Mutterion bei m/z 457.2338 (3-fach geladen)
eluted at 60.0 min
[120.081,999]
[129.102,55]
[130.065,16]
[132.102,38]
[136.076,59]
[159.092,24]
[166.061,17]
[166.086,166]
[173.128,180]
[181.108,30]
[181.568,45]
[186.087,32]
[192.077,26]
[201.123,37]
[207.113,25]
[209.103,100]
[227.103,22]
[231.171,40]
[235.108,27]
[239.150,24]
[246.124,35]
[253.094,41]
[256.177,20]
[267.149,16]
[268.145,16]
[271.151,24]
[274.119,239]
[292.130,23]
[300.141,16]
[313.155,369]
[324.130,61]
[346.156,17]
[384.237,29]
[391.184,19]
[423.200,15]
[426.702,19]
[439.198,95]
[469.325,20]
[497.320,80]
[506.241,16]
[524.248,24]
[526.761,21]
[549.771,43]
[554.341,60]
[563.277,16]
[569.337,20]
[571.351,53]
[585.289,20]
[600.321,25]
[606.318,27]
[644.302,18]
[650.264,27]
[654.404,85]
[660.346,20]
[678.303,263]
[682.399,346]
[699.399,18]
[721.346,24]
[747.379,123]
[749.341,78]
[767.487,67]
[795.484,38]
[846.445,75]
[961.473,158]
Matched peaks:
* 132.102 = y(1)
* 159.092 = W immonium
* 173.128 = a(2)
* 201.123 = b(2)
* 506.241 = b(5)-H2O
* 524.248 = b(5)
* 526.761 = b(10) 2+
* 549.771 = y(9) 2+
* 585.289 = y(10) 2+
* 660.346 = y(5)
* 747.379 = y(6)
* 846.445 = y(7)
* 961.473 = y(8)
Candidates:
  TVAHDVSARDWL - 99%
Modifications: none | Molecular formula: C60H92N18O19 | Calculated mass: 1368.6786 Da | Bonds covered: 8 of 11 | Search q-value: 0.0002 | From protein: Oxaloacetate tautomerase FAHD2B, mitochondrial (FAHD2B, Q6P2I3) | Residues: 186-197 | Observed mass: 1368.680 Da | Residues the ladder does not order: T1-V2, A8-D10

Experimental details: Organism of origin: Homo sapiens. Proteins were subjected to digestion with chymotrypsin. Run on Orbitrap Eclipse, fragmented with HCD.